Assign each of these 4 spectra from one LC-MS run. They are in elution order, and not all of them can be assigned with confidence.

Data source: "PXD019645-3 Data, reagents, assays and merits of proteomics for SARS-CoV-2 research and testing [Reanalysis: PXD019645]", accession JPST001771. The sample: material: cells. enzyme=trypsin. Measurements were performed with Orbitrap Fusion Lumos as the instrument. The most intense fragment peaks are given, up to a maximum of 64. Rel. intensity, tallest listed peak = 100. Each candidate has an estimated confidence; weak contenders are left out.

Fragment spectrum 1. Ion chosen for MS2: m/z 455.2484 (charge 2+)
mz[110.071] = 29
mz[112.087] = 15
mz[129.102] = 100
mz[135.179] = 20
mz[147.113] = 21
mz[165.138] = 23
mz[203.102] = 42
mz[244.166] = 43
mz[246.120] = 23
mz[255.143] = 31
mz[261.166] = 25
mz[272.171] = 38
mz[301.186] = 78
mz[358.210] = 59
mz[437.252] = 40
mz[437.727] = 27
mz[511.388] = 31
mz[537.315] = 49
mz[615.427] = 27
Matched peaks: none made
Top hit: unknown

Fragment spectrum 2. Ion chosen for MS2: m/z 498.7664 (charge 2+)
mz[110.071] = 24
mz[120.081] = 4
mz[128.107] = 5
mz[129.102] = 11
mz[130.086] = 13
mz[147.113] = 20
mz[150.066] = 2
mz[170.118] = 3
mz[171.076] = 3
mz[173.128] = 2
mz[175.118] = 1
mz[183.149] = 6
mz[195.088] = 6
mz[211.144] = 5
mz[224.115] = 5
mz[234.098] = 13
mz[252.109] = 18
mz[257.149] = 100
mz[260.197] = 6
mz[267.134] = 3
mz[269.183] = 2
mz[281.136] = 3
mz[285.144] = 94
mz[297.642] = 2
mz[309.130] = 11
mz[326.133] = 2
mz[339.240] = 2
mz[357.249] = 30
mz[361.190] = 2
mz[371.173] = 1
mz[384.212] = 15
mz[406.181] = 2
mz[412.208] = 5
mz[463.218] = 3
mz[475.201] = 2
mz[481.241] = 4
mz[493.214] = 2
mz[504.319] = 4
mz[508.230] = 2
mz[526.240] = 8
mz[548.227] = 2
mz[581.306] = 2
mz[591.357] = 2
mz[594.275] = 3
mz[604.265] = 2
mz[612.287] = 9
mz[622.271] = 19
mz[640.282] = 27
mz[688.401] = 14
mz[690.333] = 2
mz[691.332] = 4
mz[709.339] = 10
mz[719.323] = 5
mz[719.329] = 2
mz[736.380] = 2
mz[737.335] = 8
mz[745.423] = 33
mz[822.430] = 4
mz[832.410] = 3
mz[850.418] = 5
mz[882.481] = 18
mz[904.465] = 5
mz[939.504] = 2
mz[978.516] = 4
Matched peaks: 120.081: F immonium; 129.102: y_1-H2O; 130.086: y_1-NH3; 147.113: y_1; 260.197: y_2; 339.240: y_3-H2O; 357.249: y_3; 475.201: b_4-H2O; 493.214: b_4; 504.319: y_4; 612.287: a_5; 622.271: b_5-H2O; 640.282: b_5; 709.339: a_6; 719.323: b_6-H2O; 737.335: b_6; 832.410: b_7-H2O; 850.418: b_7
Top hit: TPFM(+15.99)FPLK
P(correct): 40%
Could also be: none found

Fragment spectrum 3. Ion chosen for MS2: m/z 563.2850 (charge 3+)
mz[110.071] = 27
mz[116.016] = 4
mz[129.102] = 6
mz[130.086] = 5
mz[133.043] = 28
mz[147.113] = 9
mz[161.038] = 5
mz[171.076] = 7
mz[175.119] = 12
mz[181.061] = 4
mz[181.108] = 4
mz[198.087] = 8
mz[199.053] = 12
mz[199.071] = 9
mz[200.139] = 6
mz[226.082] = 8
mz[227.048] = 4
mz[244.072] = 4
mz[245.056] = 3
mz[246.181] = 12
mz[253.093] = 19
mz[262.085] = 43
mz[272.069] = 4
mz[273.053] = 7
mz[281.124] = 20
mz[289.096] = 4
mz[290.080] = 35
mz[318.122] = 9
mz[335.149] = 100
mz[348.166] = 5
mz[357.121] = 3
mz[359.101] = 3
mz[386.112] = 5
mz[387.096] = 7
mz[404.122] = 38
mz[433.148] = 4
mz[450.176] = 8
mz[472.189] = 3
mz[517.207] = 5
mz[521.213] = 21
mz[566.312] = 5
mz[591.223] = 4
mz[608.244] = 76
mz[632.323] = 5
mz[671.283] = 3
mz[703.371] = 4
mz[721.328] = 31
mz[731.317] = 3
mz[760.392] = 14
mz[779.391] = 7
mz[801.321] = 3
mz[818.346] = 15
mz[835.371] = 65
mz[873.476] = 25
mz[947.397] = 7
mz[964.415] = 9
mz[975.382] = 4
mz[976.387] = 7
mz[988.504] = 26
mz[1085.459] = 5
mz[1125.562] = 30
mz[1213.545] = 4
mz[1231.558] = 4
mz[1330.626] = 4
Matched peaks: none made
Top hit: unidentified
A peptide near this m/z would explain some peaks: HDLGHFMLR (2+), giving 175.119: y_1; 253.093: b_2; 566.312: y_4; 703.371: y_5; 760.392: y_6; 873.476: y_7; 988.504: y_8

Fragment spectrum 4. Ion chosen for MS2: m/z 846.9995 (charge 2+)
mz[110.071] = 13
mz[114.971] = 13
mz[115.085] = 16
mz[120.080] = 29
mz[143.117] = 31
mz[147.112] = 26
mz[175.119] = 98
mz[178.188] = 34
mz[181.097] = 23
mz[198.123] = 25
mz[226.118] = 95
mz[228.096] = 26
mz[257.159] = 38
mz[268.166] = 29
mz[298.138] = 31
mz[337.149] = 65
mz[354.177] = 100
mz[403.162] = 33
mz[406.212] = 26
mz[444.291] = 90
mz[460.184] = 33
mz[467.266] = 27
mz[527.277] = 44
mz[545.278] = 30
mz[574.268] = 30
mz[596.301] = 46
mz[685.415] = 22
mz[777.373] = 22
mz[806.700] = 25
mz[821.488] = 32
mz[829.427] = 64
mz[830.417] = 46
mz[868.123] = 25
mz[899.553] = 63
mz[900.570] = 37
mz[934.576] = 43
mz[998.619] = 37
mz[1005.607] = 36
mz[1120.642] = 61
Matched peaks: none made
Top hit: no confident match